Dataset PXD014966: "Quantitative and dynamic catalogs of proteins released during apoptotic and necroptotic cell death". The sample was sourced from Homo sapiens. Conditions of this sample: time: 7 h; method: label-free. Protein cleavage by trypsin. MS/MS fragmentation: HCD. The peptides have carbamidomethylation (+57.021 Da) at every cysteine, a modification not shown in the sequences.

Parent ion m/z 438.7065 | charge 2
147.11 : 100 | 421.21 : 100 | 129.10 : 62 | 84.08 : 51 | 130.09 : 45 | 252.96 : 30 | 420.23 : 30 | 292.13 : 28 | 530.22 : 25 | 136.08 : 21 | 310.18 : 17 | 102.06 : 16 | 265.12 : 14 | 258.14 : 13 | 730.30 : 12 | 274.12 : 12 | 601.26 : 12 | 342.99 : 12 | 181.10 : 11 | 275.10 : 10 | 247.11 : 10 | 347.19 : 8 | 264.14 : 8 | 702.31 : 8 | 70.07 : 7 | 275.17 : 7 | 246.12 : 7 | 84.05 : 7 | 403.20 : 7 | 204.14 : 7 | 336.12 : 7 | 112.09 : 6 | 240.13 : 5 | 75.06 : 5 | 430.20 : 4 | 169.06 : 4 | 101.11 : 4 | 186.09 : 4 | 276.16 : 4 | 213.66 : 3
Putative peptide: REEDAEK (prob. 98%)
Mass error: -0.0 ppm | Matched intensity: 54% | Bond coverage: 3 of 6 | Taxon: Homo sapiens
Ion assignments:
y1	147.11
y2	276.16
y3	347.19
b4	530.22
b5	601.26
b6	730.30
y1-H2O	129.10
y1-NH3	130.09
y2-H2O	258.14
b5-H2O++	292.13
a6	702.31
prec-NH3++	430.20
imm E-H2O	84.05
imm K-NH3	84.08
imm K	101.11
imm E	102.06
imm R-NH3	112.09